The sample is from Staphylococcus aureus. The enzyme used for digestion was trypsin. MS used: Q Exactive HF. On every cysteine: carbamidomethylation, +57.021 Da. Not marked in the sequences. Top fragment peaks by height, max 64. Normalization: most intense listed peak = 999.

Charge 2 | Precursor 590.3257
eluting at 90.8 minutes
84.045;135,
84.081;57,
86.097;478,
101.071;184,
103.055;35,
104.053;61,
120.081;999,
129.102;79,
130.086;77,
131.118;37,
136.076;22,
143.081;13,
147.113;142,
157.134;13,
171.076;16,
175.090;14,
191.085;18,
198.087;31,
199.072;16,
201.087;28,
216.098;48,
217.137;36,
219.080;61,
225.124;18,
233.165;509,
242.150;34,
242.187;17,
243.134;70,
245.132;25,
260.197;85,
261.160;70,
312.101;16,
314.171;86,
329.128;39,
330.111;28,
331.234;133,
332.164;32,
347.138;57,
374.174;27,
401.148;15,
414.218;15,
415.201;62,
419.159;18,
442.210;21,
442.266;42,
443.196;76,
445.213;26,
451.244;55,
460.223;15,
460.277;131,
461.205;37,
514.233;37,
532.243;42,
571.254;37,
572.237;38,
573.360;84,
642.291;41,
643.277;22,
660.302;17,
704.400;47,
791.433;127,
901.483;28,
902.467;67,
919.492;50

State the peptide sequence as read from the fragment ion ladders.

The precursor's neutral mass is 1178.637 Da, given m/z 590.3257 and charge 2+.

Start at 19.018 (water plus a proton) and follow the y series from the C-terminus:
y1 147.113: +128.095 = K
y2 260.197: +113.084 = L/I
y3 331.234: +71.037 = A
y4 460.277: +129.043 = E
y5 573.360: +113.083 = L/I
y6 704.400: +131.040 = M
y7 791.433: +87.033 = S
y8 919.492: +128.059 = Q
From the last y ion to the intact peptide (MH+): 260.15 = a gap, perhaps F + L/I

From these steps alone: (260.15 Da)QSMLEALK. L is written for L/I.

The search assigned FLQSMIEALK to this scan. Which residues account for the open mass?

FL weighs 260.152, for the gap of 260.15.
Total: 1178.637 Da calculated, 1178.637 Da from the precursor.

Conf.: 99%
Labelled peaks: immonium E-H2O at 84.045 | immonium K-NH3 at 84.081 | immonium L/I at 86.097 | immonium Q at 101.071 | immonium M at 104.053 | immonium F at 120.081 | y1-H2O at 129.102 | y1-NH3 at 130.086 | y1 at 147.113 | SM-CO internal at 191.085 | QS-H2O internal at 198.087 | EA internal at 201.087 | QS internal at 216.098 | MI-CO internal at 217.137 | SM internal at 219.080 | IE-H2O internal at 225.124 | a2 at 233.165 | LQ internal at 242.150 | y2-H2O at 242.187 | IE internal at 243.134 | MI internal at 245.132 | y2 at 260.197 | b2 at 261.160 | IEA internal at 314.171 | QSM-H2O internal at 329.128 | y3 at 331.234 | SMI internal at 332.164 | QSM internal at 347.138 | MIE internal at 374.174 | y4-H2O at 442.266 | MIEA internal at 445.213 | y8-H2O(2+) at 451.244 | LQSM internal at 460.223 | y4 at 460.277 | SMIE internal at 461.205 | y5 at 573.360 | y6 at 704.400 | y7 at 791.433 | y8-H2O at 901.483 | y8-NH3 at 902.467 | y8 at 919.492